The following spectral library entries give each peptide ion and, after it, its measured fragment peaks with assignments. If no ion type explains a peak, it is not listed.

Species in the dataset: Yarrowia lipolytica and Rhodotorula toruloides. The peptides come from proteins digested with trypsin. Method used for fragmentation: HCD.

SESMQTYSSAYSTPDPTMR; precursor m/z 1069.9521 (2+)
175.118	7 y1+
189.086	2 a2+
191.084	6 int SM-CO
212.102	5 int QT-H2O
217.081	11 b2+
219.078	4 int SM
230.113	4 int QT
260.107	6 int MQ
286.103	14 b3-H2O+
304.113	23 b3+
306.160	4 y2+
347.138	11 int SMQ
417.144	6 b4-H2O+
435.155	6 b4+
448.188	3 int SMQT
487.232	3 y4-NH3+
504.260	100 y4+
545.204	3 b5-H2O+
563.213	6 b5+
646.252	9 b6-H2O+
664.259	9 b6+
716.339	56 y6+
809.311	12 b7-H2O+
817.387	30 y7+
827.326	4 b7+
843.876	4 y15-H2O++
896.343	6 b8-H2O+
904.419	53 y8+
914.363	4 b8+
983.379	3 b9-H2O+
1054.412	8 b10-H2O+
1060.947	5 parent-H2O++
1067.482	49 y9+
1138.518	31 y10+
1217.473	3 b11-H2O+
1225.554	48 y11+
1235.483	4 b11+
1294.576	4 y12-H2O+
1312.586	87 y12+
1475.647	47 y13+
1576.698	45 y14+
1687.732	4 y15-NH3+
1704.761	9 y15+
Estimated confidence: 0.99

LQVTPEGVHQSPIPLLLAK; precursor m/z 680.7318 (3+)
129.102	1 y1-H2O+
147.112	2 y1+
200.139	2 y2-H2O+
201.124	2 y2-NH3+
211.143	2 int PI
214.155	2 a2+
218.149	4 y2+
225.123	10 b2-NH3+
242.150	42 b2+
331.234	3 y3+
341.218	7 b3+
442.266	3 b4+
608.874	5 y11++
654.455	8 y6+
675.058	3 parent-NH3+++
686.920	6 y13++
751.444	2 y14++
790.963	2 y15-H2O++
791.449	2 y15-NH3++
799.966	73 y15++
841.483	5 y16-H2O++
850.489	56 y16++
864.588	6 y8+
891.019	9 y17-H2O++
900.024	100 y17++
951.622	8 y9+
955.539	13 y18-NH3++
964.051	4 y18++
1079.676	4 y10+
1216.736	7 y11+
1581.912	1 y15-NH3+
Estimated confidence: 0.99

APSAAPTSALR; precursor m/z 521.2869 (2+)
141.100	17 a2+
157.095	2 int PS-CO
159.074	3 int SA
167.080	2 int PS-H2O
169.095	12 b2+
175.117	4 y1+
185.091	5 int PS
189.085	2 int TS
212.101	4 int SAA-H2O
230.111	2 int SAA
238.116	8 b3-H2O+
256.127	13 b3+
288.202	2 y2+
299.169	5 a4+
309.153	7 b4-H2O+
322.688	13 y6++
327.164	20 b4+
358.206	2 y7++
370.206	14 a5+
380.187	6 b5-H2O+
398.201	21 b5+
428.236	7 y9-H2O++
446.270	2 y4+
476.764	2 y10-H2O++
485.768	47 y10++
547.317	2 y5+
644.371	100 y6+
715.408	30 y7+
786.446	19 y8+
855.465	2 y9-H2O+
873.478	57 y9+
970.534	4 y10+
Estimated confidence: 0.99

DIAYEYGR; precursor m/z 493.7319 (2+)
136.075	4 immonium Y
175.118	2 y1+
201.122	88 a2+
207.112	6 int AY-CO
229.117	25 b2+
232.139	2 y2+
235.107	2 int AY
293.113	1 int YE
300.154	9 b3+
344.157	2 y5++
364.149	1 int AYE
378.176	2 y3-NH3+
395.204	12 y3+
506.235	2 y4-H2O+
524.246	21 y4+
687.309	41 y5+
758.345	100 y6+
Estimated confidence: 0.99